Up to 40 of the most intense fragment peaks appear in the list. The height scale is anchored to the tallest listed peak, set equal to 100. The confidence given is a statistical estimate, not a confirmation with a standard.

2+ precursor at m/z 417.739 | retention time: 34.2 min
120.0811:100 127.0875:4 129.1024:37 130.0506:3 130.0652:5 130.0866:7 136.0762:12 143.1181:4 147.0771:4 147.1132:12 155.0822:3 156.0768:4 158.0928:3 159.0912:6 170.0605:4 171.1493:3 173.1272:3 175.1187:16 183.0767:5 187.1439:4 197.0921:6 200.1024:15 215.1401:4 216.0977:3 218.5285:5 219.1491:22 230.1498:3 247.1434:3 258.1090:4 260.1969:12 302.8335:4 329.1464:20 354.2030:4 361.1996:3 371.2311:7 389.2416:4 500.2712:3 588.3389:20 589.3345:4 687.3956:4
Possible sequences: {"FVAQEIK": 0.98}
Monoisotopic mass: 833.4647 Da | Share of listed intensity explained: 69% | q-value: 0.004 | Precursor neutral mass: 833.463 Da | Order not fixed by the main ion series: A3-Q4
Assigned peaks:
120.0811	F immonium
129.1024	y1-H2O
130.0866	y1-NH3
147.1132	y1
200.1024	int(AQ)
219.1491	a2
247.1434	b2
258.1090	int(QE)
260.1969	y2
329.1464	int(AQE)
371.2311	y3-H2O
389.2416	y3
500.2712	y4-NH3
588.3389	y5
687.3956	y6

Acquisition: Sample details: material: conidial surface peptides (trypsin shaving); medium: potato dextrose agar. Enzyme used for proteolysis: trypsin. The spectra were recorded on Q Exactive HF.